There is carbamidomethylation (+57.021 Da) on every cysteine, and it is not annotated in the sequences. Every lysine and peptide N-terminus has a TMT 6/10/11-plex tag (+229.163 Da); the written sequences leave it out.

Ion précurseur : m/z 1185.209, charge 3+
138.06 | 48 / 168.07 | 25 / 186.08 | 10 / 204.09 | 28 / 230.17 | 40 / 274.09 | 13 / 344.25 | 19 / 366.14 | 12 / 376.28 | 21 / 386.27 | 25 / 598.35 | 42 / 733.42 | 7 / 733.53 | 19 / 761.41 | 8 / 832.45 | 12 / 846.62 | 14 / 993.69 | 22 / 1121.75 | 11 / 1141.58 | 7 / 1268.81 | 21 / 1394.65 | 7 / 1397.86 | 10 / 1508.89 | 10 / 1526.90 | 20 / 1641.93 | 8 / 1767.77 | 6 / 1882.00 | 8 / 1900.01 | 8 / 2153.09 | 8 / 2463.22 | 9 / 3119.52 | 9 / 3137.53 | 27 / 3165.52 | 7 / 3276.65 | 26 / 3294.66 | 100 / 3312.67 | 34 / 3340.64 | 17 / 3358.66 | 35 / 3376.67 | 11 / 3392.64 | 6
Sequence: RPDYAPM(ox)ES(ph)S(ph)DEEDEEFQFIKK
Assignment confidence: high
Mods: oxidation on M7, phosphorylation on S9 and phosphorylation on S10; Formula: C141[13C]12H234N31[15N]3O56P2S; Bond coverage: 14 of 21; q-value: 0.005; Source protein: Microfibrillar-associated protein 1 (MFAP1, P55081); Residues: 44-65; Observed mass: 3552.605 Da; Residues whose order the peaks leave open: P2-D3, P6-D11
Ion assignments: b3 at 598.35; intact tag at 230.17; b1 at 386.27; y4 at 993.69; y1 at 376.28; y6 at 1268.81; y8 at 1526.90; y2 at 733.53; y3 at 846.62; b5 at 832.45; y5 at 1121.75; y8-H2O at 1508.89; y7 at 1397.86; y11 at 1900.01; y11-H2O at 1882.00; y9 at 1641.93; b4 at 761.41; b8-CH4SO at 1141.58; a4 at 733.42

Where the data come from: Source species: Homo sapiens. The proteins underwent trypsin digestion. Run on Q Exactive HF-X. The peak lists were processed by MaxQuant, which moves fragments of known charge to their 1+ m/z.